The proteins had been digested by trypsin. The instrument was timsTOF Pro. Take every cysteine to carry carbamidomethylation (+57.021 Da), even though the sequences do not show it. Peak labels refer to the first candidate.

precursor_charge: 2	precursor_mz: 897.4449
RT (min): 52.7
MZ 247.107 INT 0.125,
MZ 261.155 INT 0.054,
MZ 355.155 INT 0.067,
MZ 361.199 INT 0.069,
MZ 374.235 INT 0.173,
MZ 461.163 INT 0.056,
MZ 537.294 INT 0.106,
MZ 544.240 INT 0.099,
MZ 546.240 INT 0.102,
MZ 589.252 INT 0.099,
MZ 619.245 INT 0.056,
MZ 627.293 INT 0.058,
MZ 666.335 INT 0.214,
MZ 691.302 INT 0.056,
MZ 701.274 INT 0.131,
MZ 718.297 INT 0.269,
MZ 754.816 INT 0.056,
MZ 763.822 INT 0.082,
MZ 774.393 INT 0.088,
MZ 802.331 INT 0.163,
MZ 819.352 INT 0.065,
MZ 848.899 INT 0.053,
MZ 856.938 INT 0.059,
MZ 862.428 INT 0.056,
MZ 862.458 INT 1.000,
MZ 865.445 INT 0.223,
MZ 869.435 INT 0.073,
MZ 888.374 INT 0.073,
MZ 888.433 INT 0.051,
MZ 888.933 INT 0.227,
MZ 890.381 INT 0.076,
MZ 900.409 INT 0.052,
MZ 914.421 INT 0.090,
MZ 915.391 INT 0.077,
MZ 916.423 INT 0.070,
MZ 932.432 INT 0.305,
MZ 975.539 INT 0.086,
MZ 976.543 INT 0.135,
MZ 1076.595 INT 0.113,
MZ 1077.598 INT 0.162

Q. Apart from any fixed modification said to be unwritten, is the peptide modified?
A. Yes; oxidation on M2.

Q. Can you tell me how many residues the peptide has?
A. 16 residues in total.

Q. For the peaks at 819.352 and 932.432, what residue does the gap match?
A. The two peaks differ by 113.080; this matches leucine or isoleucine (L/I), residue mass 113.084.

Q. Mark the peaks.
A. 247.107 is b2, 261.155 is y3, 374.235 is y4, 537.294 is y5, 589.252 is b5, 666.335 is y6, 701.274 is b6-NH3, 718.297 is b6, 774.393 is y14++, 802.331 is b7-NH3, 819.352 is b7, 862.458 is y8, 865.445 is parent-CH4SO++, 888.433 is parent-H2O++, 888.933 is parent-NH3++, 914.421 is b8-H2O, 915.391 is b8-NH3, 932.432 is b8, 975.539 is y9, 1076.595 is y10

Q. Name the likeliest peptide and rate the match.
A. VM[Oxidation]IDNETLPVEYLGGK
Confidence in the match: 0.99

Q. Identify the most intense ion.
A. The peak at m/z 862.458 is the ion y8, which here means the last 8 residues (PVEYLGGK), charge 1+.